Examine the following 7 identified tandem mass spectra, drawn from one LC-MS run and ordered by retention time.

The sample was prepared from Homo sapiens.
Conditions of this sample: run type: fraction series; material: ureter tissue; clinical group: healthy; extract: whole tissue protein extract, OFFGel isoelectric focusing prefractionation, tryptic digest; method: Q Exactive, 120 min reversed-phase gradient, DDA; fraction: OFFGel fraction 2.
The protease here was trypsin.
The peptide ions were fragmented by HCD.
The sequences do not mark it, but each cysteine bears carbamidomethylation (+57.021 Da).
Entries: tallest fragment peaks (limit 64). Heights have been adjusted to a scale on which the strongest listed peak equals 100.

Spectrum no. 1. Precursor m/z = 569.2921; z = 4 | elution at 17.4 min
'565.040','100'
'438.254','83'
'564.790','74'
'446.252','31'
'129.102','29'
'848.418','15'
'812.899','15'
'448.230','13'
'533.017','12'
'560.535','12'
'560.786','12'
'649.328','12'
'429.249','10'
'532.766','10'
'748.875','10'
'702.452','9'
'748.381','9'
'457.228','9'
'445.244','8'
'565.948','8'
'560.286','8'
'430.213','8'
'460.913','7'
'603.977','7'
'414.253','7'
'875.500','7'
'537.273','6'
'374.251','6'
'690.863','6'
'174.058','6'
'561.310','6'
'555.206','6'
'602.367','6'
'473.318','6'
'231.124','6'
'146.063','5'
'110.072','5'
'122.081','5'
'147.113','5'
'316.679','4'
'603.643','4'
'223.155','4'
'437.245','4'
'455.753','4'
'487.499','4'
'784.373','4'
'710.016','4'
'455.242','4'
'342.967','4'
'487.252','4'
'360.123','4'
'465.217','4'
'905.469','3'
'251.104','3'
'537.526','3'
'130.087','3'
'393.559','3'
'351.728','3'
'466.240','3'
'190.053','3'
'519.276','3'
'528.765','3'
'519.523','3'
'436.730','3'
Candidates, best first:
  EAKHIAEDSDRKYEEVARK - 99%
Share of listed intensity explained: 54%; Species: Homo sapiens
Fragment annotation: 110.072 is immonium H, 129.102 is y1-H2O, 130.087 is y1-NH3, 147.113 is y1, 316.679 is b6-H2O^2, 374.251 is y3, 393.559 is y9^3, 448.230 is b4-H2O, 460.913 is y11^3, 466.240 is b4, 473.318 is y4, 487.252 is y16^4, 487.499 is y16^4 13C, 561.310 is b5-H2O, 564.790 is parent-H2O^4, 565.040 is parent-NH3^4, 565.948 is y14^3, 602.367 is y5, 603.643 is y15^3, 603.977 is y15^3 13C, 649.328 is y16^3, 690.863 is y11^2, 710.016 is b18^3, 748.381 is y12^2, 748.875 is y12^2 13C, 812.899 is y13^2, 848.418 is y14^2

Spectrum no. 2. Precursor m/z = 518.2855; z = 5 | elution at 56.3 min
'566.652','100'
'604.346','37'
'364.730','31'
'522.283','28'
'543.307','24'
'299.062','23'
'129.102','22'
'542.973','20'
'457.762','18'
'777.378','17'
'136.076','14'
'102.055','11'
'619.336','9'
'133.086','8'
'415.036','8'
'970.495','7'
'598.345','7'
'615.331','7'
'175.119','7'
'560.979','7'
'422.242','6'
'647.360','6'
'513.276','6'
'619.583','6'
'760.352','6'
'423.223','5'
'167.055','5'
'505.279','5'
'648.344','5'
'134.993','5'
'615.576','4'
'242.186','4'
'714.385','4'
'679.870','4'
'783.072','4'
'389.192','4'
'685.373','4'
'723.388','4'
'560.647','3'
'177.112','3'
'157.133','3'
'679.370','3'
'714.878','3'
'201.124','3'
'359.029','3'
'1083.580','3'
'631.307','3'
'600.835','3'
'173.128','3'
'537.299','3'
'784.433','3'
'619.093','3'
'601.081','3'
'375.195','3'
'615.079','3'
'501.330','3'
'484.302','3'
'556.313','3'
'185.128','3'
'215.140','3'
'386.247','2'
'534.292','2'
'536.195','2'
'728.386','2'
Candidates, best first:
  LKYENELALRQSVEADINGLRR - 99%
Share of listed intensity explained: 70%; Species: Homo sapiens
Fragment annotation: 102.055 is immonium E, 136.076 is immonium Y, 157.133 is int LA-CO, 175.119 is y1, 185.128 is int LA, 242.186 is b2, 364.730 is y6^2, 389.192 is b6^2, 422.242 is y7^2, 457.762 is y8^2, 484.302 is y4-NH3, 501.330 is y4, 505.279 is y13^3, 513.276 is y9-H2O^2, 522.283 is y9^2, 534.292 is b4, 536.195 is int YENE, 542.973 is y14^3, 543.307 is y14^3 13C, 566.652 is y15^3, 598.345 is y5-NH3, 604.346 is y16^3, 615.331 is y11^2, 631.307 is b5-NH3, 647.360 is y17^3, 679.870 is b11^2, 685.373 is y18^3, 714.385 is b12-H2O^2, 714.878 is b12-NH3^2, 723.388 is b12^2, 728.386 is y19^3, 760.352 is b6-NH3, 777.378 is b6

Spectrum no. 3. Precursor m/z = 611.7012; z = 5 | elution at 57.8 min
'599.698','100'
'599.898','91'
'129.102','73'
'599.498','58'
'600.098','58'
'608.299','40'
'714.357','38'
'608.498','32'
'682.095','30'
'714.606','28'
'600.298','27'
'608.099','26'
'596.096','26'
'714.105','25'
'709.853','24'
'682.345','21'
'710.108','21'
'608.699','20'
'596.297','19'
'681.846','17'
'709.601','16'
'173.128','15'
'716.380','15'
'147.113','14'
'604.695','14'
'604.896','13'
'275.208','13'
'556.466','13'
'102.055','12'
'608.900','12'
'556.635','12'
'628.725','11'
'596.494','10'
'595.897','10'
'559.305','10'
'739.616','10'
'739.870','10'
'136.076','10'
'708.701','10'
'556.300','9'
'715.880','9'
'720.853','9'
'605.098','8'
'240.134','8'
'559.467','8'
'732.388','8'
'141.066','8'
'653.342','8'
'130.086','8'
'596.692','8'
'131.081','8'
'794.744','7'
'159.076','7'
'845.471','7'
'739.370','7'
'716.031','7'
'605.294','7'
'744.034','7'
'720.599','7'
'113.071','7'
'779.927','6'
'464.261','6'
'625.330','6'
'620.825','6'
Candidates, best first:
  [+43.0058]-GTEDEVEKYSESVKEAQEKLEQAEKK - 90%
Share of listed intensity explained: 27%; Species: Homo sapiens
Fragment annotation: 102.055 is immonium E, 129.102 is y1-H2O, 130.086 is y1-NH3, 136.076 is immonium Y, 147.113 is y1, 275.208 is y2, 608.099 is parent-H2O^5, 608.299 is parent-NH3^5, 608.498 is parent-NH3^5 13C, 608.699 is parent-NH3^5 13C2, 608.900 is parent-NH3^5 13C3, 625.330 is y16^3, 708.701 is y18^3, 715.880 is y12^2, 716.380 is y12^2 13C, 732.388 is y6, 779.927 is y13^2, 845.471 is y7

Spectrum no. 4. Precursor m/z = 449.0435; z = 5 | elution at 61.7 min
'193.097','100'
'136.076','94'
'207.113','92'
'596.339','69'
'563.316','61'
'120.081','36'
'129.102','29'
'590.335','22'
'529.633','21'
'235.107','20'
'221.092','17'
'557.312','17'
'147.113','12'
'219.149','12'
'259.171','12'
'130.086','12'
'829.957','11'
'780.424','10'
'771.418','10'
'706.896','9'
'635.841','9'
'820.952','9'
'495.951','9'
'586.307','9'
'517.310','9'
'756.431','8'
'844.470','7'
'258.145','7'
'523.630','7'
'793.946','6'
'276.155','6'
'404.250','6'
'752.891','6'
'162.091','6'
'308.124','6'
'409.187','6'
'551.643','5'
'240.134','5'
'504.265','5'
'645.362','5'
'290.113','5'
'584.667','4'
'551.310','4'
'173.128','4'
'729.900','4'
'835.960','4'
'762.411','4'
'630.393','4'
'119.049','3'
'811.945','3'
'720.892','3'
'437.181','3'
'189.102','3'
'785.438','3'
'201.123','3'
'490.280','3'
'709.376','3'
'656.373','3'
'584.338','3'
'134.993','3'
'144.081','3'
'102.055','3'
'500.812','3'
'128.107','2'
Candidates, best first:
  GYSFVTTAEREIVRDIKEK - 99%
Share of listed intensity explained: 74%
Fragment annotation: 102.055 is immonium E, 120.081 is immonium F, 129.102 is y1-H2O, 130.086 is y1-NH3, 136.076 is immonium Y, 147.113 is y1, 173.128 is int VT-CO, 193.097 is a2, 201.123 is int VT, 207.113 is int SF-CO, 221.092 is b2, 235.107 is int SF, 258.145 is y2-H2O, 259.171 is y4^2, 276.155 is y2, 290.113 is b3-H2O, 308.124 is b3, 404.250 is y3, 437.181 is b4-H2O, 495.951 is y12^3, 500.812 is y8^2, 529.633 is y13^3, 563.316 is y14^3, 596.339 is y15^3, 645.362 is y16^3, 785.438 is y13-NH3^2, 793.946 is y13^2, 835.960 is y14-NH3^2, 844.470 is y14^2

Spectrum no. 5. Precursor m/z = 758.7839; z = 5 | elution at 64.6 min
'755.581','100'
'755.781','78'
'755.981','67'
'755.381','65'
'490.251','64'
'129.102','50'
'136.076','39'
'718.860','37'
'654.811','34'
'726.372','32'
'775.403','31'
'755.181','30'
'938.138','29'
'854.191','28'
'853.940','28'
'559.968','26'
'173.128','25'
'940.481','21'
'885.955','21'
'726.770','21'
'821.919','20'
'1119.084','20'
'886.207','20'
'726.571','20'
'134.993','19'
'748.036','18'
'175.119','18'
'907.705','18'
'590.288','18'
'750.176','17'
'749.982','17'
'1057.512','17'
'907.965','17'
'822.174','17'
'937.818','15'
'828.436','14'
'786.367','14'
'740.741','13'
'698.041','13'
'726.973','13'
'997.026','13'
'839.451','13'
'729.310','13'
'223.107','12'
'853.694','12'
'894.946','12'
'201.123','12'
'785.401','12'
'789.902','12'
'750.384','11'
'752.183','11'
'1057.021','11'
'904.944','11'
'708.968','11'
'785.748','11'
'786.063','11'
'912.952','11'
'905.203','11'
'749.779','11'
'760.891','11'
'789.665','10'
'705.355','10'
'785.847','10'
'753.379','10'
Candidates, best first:
  YSQKEDRYEEEIKVLSDKLKEAETRAEFAER - 90%
Share of listed intensity explained: 53%; Species: Homo sapiens
Fragment annotation: 136.076 is immonium Y, 175.119 is y1, 223.107 is a2, 490.251 is y8^2, 559.968 is y14^3, 590.288 is y10^2, 654.811 is y11^2, 698.041 is y18^3, 718.860 is y12^2, 729.310 is b11^2, 740.741 is y19^3, 755.181 is parent-H2O^5, 755.381 is parent-NH3^5, 755.581 is parent-NH3^5 13C, 755.781 is parent-NH3^5 13C2, 755.981 is parent-NH3^5 13C3, 775.403 is y13^2, 785.401 is b19^3, 785.847 is b12^2, 839.451 is y14^2, 937.818 is b23^3, 940.481 is y16^2, 997.026 is y17^2, 1057.021 is b17^2

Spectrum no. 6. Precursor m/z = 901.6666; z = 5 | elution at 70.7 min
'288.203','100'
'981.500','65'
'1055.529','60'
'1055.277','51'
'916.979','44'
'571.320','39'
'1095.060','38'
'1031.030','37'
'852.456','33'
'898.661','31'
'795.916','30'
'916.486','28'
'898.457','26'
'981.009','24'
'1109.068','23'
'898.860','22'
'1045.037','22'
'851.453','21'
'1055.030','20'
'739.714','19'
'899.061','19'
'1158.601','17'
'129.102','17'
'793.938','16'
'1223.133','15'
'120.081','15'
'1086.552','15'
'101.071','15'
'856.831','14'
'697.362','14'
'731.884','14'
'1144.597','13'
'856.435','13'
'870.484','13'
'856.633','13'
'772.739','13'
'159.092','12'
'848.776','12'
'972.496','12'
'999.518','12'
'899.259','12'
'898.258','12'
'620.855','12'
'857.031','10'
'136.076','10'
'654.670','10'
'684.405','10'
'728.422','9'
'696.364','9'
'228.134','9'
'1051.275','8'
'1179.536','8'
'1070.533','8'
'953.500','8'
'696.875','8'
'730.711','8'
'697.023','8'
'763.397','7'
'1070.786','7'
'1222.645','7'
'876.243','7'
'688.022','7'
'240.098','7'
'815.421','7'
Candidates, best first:
  KVHEEEIRELQAQLQEQQVQVEMDMSKPDLTAALRDIR - 90%
Share of listed intensity explained: 65%; Species: Homo sapiens
Fragment annotation: 101.071 is immonium Q, 228.134 is int QV, 288.203 is y2, 620.855 is y11^2, 654.670 is y17^3, 696.364 is b11^2, 697.023 is b17^3, 697.362 is b17^3 13C, 728.422 is y13^2, 731.884 is b12^2, 739.714 is b18^3, 763.397 is y20^3, 772.739 is b19^3, 793.938 is y14^2, 795.916 is b13^2, 815.421 is b20^3, 848.776 is y22^3, 851.453 is y15^2, 852.456 is b14^2, 898.258 is parent-NH3^5, 898.457 is parent-NH3^5 13C, 898.661 is parent-NH3^5 13C2, 898.860 is parent-NH3^5 13C3, 916.486 is b15^2, 916.979 is y16^2, 972.496 is b16-NH3^2, 981.009 is b16^2, 981.500 is y17^2, 1031.030 is y18^2, 1045.037 is b17^2, 1086.552 is y19-NH3^2, 1095.060 is y19^2, 1109.068 is b18^2, 1144.597 is y20^2, 1158.601 is b19^2, 1222.645 is b20^2

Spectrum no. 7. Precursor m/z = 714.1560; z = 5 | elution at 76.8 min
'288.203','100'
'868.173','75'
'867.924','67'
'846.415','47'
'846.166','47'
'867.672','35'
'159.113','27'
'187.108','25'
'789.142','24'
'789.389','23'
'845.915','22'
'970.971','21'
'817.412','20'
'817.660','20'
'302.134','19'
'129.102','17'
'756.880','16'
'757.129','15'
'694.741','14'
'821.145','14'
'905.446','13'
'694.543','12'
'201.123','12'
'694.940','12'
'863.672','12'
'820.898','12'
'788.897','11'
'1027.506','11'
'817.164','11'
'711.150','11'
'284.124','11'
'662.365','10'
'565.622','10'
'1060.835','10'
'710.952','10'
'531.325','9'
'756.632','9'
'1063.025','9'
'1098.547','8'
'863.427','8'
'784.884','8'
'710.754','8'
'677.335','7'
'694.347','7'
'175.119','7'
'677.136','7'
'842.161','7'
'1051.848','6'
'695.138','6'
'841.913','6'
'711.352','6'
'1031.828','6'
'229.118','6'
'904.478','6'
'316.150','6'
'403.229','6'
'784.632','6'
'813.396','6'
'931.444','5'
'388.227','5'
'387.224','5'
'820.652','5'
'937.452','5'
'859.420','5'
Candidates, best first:
  VSDLENEAKKQEAAIMDYNRDIEEIMKDIR - 99%
Share of listed intensity explained: 34%; Species: Homo sapiens
Fragment annotation: 159.113 is a2, 175.119 is y1, 187.108 is b2, 284.124 is b3-H2O, 288.203 is y2, 302.134 is b3, 316.150 is int SDL, 388.227 is y6^2, 403.229 is y3, 531.325 is y4, 565.622 is y13^3, 662.365 is y5, 677.335 is b12-H2O^2, 710.754 is parent-NH3^5, 710.952 is parent-NH3^5 13C, 711.150 is parent-NH3^5 13C2, 711.352 is parent-NH3^5 13C3, 905.446 is y14^2, 931.444 is b24^3, 970.971 is y15^2, 1027.506 is y16^2, 1063.025 is y17^2, 1098.547 is y18^2